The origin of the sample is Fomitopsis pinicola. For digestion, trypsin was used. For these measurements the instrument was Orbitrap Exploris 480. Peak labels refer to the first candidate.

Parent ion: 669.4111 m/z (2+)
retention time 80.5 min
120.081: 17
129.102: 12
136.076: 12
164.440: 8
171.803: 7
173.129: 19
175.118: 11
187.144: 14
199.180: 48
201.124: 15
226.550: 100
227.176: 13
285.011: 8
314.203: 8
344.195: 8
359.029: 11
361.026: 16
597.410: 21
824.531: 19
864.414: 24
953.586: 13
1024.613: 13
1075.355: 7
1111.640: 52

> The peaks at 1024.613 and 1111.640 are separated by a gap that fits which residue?
Observed 87.027, residue mass 87.032, matched to serine (S).

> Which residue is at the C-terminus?
Arginine, R.

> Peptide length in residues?
12 residues.

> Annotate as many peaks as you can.
y_1 +R (175.118), y_5 (597.410), y_7 +NL (824.531), y_8 +E (953.586), y_9 +A (1024.613), y_10 +S (1111.640), b_2 +LI (227.176), b_3 +S (314.203), a_2 (199.180), IS-CO internal (173.129), IS internal (201.124)

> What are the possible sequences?
LISAENLPLLVR
Probability correct: 0.99